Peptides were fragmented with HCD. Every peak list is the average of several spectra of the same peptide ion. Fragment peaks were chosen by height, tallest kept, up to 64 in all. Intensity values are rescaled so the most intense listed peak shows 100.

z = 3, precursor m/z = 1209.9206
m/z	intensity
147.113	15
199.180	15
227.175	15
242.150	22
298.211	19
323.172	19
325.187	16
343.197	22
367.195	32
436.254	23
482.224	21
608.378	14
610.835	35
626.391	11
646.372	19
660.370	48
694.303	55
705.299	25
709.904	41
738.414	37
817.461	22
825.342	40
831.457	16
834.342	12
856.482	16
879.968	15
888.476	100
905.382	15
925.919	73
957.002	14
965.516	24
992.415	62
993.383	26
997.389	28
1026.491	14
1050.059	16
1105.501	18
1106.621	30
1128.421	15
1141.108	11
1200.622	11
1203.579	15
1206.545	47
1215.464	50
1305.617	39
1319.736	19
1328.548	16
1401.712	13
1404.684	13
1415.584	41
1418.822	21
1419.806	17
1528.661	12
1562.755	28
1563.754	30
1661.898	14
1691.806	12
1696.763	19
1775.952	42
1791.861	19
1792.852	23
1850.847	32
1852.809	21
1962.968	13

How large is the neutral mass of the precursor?
M = (m/z − 1.00728) × 3 = 3626.740 Da.

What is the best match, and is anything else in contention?
#1 IIAVGHQHHLNVVGWNPGPALSVSM(ox)GDMPDDGYK | 0.90
#2 IIAVGHQHHLNVVGWNPGP(ox)ALSVSMGDMPDDGYK | 0.05

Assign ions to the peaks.
y1 at 147.113; y3 at 367.195; y4 at 482.224; y6 at 694.303; y7 at 825.342; y9 at 997.389; y18 at 1852.809; b2 at 227.175; b3 at 298.211; b8 at 856.482; b10 at 1106.621; b11^2 at 610.835; b12 at 1319.736; b12^2 at 660.370; b13^2 at 709.904; b14^2 at 738.414; b15 at 1661.898; b15^2 at 831.457; b16 at 1775.952; b16^2 at 888.476; b18^2 at 965.516; b16-NH3^2 at 879.968; b18-NH3^2 at 957.002; b22-NH3^2 at 1141.108; a2 at 199.180; internal-PGPA at 323.172; internal-PGPAL at 436.254